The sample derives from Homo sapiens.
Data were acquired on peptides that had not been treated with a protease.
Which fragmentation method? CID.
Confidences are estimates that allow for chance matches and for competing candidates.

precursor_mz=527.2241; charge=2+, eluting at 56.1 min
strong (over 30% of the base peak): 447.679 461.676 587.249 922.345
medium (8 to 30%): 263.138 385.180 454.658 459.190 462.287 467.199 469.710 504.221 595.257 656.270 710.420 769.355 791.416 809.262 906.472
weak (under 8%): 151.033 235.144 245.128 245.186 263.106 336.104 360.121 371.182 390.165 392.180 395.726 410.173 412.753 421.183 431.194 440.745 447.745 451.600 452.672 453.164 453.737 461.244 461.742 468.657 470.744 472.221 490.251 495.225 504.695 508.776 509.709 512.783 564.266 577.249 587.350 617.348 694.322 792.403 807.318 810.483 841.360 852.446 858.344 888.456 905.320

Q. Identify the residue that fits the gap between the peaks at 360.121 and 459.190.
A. With a residue mass of 99.068, valine (V) matches the gap of 99.069.

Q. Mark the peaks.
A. 263.138 is y2 +IM, 467.199 is y4 +TC, 595.257 is y5 +Q, 694.322 is y6 +V, 360.121 is b3 +PM[Oxidation]D, 459.190 is b4 +V, 587.249 is b5 +Q, 577.249 is y5-18, 431.194 is a4, 495.225 is precursor-64(2+)

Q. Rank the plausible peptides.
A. PM[Oxidation]DVQTCIM
Assignment confidence: 0.95

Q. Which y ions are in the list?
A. y2, y4, y5 and y6.

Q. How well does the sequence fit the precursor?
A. Error in ppm: -0.4 (calculated m/z 527.2243).

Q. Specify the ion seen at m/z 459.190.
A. m/z 459.190: b4, the first 4 residues (PMDV), charge 1+.

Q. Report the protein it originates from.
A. Glycine receptor subunit alpha-1 (GLRA1, P23415), residues 174 to 182 (shared; other genes: 1).